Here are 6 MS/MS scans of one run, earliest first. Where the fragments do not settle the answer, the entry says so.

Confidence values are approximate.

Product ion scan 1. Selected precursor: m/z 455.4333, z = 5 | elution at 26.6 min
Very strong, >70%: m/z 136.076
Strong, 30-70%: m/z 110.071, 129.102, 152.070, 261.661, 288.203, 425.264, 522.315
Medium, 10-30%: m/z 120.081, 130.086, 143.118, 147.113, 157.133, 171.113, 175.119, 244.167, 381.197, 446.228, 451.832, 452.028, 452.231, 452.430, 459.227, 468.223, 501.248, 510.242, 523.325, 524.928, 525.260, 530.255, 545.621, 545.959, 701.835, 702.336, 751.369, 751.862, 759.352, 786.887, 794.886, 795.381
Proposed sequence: no confident match

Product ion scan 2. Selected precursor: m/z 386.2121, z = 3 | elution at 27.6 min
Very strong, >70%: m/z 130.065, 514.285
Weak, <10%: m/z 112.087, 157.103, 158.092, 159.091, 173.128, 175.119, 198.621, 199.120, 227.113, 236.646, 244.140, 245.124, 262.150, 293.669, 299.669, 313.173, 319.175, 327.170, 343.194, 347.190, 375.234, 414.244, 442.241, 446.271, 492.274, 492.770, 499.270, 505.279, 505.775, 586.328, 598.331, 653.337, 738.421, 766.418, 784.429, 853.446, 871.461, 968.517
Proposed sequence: RSPTWT(-h2o)ALSR [35%]
Matched peaks: 244.140 b2; 375.234 y3; 175.119 y1; 262.150 y2; 442.241 b4; 227.113 b2-NH3; 112.087 immonium R-NH3; 158.092 y1-NH3; 245.124 y2-NH3; 159.091 immonium W; 446.271 y4; 414.244 a4

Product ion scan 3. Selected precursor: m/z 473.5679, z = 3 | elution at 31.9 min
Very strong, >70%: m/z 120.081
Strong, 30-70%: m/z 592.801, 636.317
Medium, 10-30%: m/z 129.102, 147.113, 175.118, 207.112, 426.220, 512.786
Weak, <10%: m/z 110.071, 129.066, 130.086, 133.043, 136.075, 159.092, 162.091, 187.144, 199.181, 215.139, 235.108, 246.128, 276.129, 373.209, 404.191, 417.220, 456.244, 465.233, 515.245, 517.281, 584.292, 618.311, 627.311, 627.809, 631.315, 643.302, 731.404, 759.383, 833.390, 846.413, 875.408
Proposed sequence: FSC(cam)LTRLDHNR [99%]
Elemental formula: C59H95N21O18S
Theoretical neutral mass: 1417.6885 Da
Error: -4.6 ppm
Matched intensity: 69%
Cleavage: one end was not made by the enzyme
Matched peaks: 120.081 immonium F; 636.317 y10^2; 592.801 y9^2; 426.220 y3; 207.112 a2; 175.118 y1; 512.786 y8^2; 627.809 y10-NH3^2; 627.311 y10-H2O^2; 584.292 y9-NH3^2; 110.071 immonium H; 456.244 y7^2; 187.144 int LT-CO; 235.108 b2; 133.043 immonium C(cam); 215.139 int LT

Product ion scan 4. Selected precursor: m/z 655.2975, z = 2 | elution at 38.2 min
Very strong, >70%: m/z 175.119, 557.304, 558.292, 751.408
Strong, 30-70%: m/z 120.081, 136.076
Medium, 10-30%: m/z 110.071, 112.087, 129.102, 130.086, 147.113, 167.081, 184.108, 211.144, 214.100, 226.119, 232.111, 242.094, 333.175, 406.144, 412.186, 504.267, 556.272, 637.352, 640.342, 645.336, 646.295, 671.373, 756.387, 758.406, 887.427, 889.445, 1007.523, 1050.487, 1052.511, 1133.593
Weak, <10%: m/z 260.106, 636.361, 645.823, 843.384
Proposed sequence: QMYM(ox)S(-h2o)LPQGEK [90%]
Elemental formula: C56H88N14O18S2
Theoretical neutral mass: 1308.5842 Da
Error: -2.9 ppm
Matched intensity: 34%
Matched peaks: 558.292 y5; 136.076 immonium Y; 129.102 y1-H2O; 1050.487 y9; 646.295 precursor-H2O^2; 147.113 y1; 333.175 y3; 671.373 y6; 242.094 b2-H2O; 130.086 y1-NH3; 232.111 a2; 887.427 y8; 406.144 b3-NH3; 260.106 b2

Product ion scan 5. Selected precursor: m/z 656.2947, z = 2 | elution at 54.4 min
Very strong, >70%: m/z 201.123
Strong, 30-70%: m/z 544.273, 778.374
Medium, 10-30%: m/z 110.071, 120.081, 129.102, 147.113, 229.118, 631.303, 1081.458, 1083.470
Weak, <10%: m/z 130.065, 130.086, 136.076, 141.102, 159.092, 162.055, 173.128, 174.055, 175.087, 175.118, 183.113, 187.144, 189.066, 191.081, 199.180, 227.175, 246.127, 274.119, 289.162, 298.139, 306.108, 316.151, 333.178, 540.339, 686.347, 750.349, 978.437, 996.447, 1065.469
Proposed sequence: DISW(diox)FSPNGEK [90%]
Elemental formula: C58H82N14O21
Theoretical neutral mass: 1310.5779 Da
Error: -2.3 ppm
Matched intensity: 73%
Matched peaks: 201.123 a2; 778.374 y7; 544.273 y5; 631.303 y6; 229.118 b2; 1083.470 y9; 120.081 immonium F; 129.102 y1-H2O; 147.113 y1; 130.086 y1-NH3; 159.092 immonium W; 333.178 y3; 996.447 y8; 316.151 b3; 306.108 int SW(diox); 1065.469 y9-H2O; 978.437 y8-H2O; 298.139 b3-H2O

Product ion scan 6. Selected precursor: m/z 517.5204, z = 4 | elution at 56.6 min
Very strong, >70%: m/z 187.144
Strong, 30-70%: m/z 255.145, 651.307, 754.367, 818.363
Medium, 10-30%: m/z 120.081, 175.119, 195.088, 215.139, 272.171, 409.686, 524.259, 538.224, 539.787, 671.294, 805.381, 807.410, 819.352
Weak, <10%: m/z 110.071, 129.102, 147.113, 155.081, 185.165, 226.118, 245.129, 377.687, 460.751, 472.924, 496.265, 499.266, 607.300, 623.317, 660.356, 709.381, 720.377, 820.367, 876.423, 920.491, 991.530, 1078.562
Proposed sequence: GHLDDLPGALSALSDLHAHK [99%]
Elemental formula: C90H143N27O29
Theoretical neutral mass: 2066.0545 Da
Error: -1.0 ppm
Matched intensity: 34%
Cleavage: one end was not made by the enzyme
Matched peaks: 651.307 b6; 807.410 y7; 538.224 b5; 539.787 y10^2; 805.381 b8; 195.088 b2; 1078.562 y10; 876.423 b9; 110.071 immonium H; 920.491 y8; 472.924 y14^3; 660.356 y13^2; 147.113 y1; 991.530 y9; 460.751 y8^2; 226.118 int PGA; 623.317 a6; 720.377 y6; 496.265 y9^2; 129.102 y1-H2O

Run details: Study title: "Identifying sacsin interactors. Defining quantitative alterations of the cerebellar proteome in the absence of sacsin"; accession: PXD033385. Species in the dataset: Homo sapiens and Mus musculus. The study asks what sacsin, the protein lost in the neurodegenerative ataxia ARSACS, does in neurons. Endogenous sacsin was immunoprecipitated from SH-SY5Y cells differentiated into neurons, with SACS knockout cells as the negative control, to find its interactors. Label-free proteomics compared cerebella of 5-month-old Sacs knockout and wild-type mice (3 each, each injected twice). Sample conditions: strain: C57BL/6; material: cerebellum; genotype: Sacs knockout; extract: whole tissue lysate (8 M urea); method: Orbitrap Exploris 480. Protease: trypsin. Which fragmentation method? HCD.